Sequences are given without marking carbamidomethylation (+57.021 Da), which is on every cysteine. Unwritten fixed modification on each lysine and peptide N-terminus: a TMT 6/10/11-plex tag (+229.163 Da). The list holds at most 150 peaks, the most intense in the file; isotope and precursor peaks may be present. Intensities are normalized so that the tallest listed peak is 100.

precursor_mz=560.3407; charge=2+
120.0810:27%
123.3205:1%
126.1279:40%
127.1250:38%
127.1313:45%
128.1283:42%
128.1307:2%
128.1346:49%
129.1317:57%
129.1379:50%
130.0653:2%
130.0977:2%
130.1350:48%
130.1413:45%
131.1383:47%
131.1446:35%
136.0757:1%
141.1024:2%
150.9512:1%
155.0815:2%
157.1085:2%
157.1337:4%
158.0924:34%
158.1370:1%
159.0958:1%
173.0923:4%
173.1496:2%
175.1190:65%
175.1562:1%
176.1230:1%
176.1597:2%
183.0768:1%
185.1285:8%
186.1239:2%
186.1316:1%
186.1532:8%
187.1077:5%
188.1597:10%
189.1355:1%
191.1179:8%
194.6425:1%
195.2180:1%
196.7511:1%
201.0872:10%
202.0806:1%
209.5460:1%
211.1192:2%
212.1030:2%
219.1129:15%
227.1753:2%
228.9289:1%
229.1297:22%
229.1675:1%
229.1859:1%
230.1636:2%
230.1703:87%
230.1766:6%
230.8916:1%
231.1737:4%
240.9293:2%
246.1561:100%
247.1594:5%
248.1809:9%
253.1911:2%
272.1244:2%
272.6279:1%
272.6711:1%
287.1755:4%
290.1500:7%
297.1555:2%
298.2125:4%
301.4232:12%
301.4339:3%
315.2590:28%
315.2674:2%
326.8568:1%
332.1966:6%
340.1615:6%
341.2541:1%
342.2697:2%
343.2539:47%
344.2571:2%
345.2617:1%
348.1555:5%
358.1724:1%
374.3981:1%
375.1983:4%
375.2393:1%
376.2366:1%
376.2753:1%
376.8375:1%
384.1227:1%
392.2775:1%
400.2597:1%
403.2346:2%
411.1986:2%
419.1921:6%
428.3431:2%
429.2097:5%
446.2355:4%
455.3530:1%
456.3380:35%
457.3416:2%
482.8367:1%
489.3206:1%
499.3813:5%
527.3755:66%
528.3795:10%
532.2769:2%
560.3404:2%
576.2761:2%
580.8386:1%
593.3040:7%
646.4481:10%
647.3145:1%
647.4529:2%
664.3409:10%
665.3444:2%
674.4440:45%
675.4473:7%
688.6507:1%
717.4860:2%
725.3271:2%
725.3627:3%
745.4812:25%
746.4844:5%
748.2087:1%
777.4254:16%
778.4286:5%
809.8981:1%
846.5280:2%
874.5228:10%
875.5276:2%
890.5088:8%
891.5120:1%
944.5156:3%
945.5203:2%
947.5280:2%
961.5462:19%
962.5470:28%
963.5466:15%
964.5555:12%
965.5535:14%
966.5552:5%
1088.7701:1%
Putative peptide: LLAFAEAR (near certain)
PTMs: only the fixed ones
Molecular formula: C49[13C]4H87N12[15N]O13
Calculated monoisotopic mass: 1118.6651 Da
Precursor mass error: +1.6 ppm
Cleavages seen: 7 of 7
Measured neutral mass: 1118.667 Da
Annotated peaks: 120.0810 (F immonium); 126.1279 (reporter); 127.1250 (reporter); 127.1313 (reporter); 128.1283 (reporter); 128.1307 (reporter); 128.1346 (reporter); 129.1317 (reporter); 129.1379 (reporter); 130.1350 (reporter); 130.1413 (reporter); 131.1383 (reporter); 131.1446 (reporter); 157.1085 (y1-H2O+); 157.1337 (int(LA-CO)); 158.0924 (y1-NH3+); 158.1370 (int(LA-CO) iso1); 159.0958 (y1-NH3+ iso1); 173.0923 (int(AE-CO)); 175.1190 (y1+); 176.1230 (y1+ iso1); 183.0768 (int(AE-H2O)); 185.1285 (int(LA)); 186.1316 (int(LA) iso1); 191.1179 (int(AF-CO)); 201.0872 (int(AE)); 219.1129 (int(AF)); 229.1297 (y2-NH3+); 230.1703 (whole tag); 231.1737 (whole tag iso1); 246.1561 (y2+); 247.1594 (y2+ iso1); 272.1244 (int(AEA)); 290.1500 (int(AFA)); 297.1555 (y5++); 315.2590 (a1+); 332.1966 (int(LAF)); 343.2539 (b1+); 344.2571 (b1+ iso1); 348.1555 (int(FAE)); 358.1724 (y3-NH3+); 375.1983 (y3+); 403.2346 (int(LAFA)); 419.1921 (int(AFAE)); 428.3431 (a2+); 429.2097 (y4-NH3+); 446.2355 (y4+); 456.3380 (b2+); 457.3416 (b2+ iso1); 499.3813 (a3+); 527.3755 (b3+); 528.3795 (b3+ iso1); 560.3404 (p++); 576.2761 (y5-NH3+); 593.3040 (y5+); 646.4481 (a4+); 647.3145 (y6-NH3+); 647.4529 (a4+ iso1); 664.3409 (y6+); 665.3444 (y6+ iso1); 674.4440 (b4+); 675.4473 (b4+ iso1); 717.4860 (a5+); 745.4812 (b5+); 746.4844 (b5+ iso1); 777.4254 (y7+); 778.4286 (y7+ iso1); 846.5280 (a6+); 874.5228 (b6+); 875.5276 (b6+ iso1)

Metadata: The sample was taken from Mus musculus. The peptides come from proteins digested with trypsin. Instrument = Q Exactive HF; fragmentation = HCD.